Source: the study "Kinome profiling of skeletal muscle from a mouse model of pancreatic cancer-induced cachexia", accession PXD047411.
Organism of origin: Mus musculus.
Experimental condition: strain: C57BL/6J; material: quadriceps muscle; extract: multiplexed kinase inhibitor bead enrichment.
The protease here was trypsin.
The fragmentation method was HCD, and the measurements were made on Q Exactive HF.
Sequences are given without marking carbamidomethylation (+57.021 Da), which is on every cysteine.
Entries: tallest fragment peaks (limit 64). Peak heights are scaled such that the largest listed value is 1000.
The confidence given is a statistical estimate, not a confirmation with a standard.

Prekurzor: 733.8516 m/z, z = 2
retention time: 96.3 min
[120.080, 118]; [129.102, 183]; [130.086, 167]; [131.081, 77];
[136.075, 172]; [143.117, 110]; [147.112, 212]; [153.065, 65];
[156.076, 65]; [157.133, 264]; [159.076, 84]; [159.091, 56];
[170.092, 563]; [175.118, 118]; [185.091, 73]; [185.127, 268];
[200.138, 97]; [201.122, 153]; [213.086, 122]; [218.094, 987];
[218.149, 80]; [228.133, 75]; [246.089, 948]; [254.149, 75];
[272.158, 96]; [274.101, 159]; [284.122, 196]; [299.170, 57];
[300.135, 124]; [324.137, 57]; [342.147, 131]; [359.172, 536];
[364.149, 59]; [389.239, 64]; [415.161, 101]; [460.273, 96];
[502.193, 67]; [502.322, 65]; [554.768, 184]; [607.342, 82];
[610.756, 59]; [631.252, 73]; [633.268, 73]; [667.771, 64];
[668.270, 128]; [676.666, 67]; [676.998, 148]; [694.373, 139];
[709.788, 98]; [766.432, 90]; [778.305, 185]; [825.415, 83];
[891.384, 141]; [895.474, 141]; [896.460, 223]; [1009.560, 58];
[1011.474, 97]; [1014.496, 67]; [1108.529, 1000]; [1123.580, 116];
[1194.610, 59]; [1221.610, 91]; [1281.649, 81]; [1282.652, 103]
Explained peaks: 1108.529 = y10, 218.094 = a2, 246.089 = b2, 359.172 = b3, 185.127 = int(LA), 157.133 = int(LA-CO), 147.112 = y1, 284.122 = int(PDA), 554.768 = y10++, 129.102 = y1-H2O, 130.086 = y1-NH3, 201.122 = y2-NH3, 694.373 = y6, 342.147 = b3-NH3, 213.086 = int(PD), 120.080 = immonium F, 415.161 = int(PDAM), 200.138 = y2-H2O, 1011.474 = y9, 460.273 = y4, 1221.610 = y11, 825.415 = y7, 607.342 = y5, 218.149 = y2, 185.091 = int(PD-CO), 502.193 = int(PDAMS), 364.149 = int(SFE)
Interpretation: NMLPDAMSFELAK (0.99)
Calculated monoisotopic mass: 1465.6945 Da
Error: -4.0 ppm
Explained intensity: 62%
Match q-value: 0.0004
Source protein: Nebulin (Neb, A0A571BF58)
Residues: 1896-1908
Taxon: Mus musculus
Precursor neutral mass: 1465.689 Da
Specificity: one end was not made by the enzyme
Order not fixed by the main ion series: N1-M2, D5-A6, E10-L11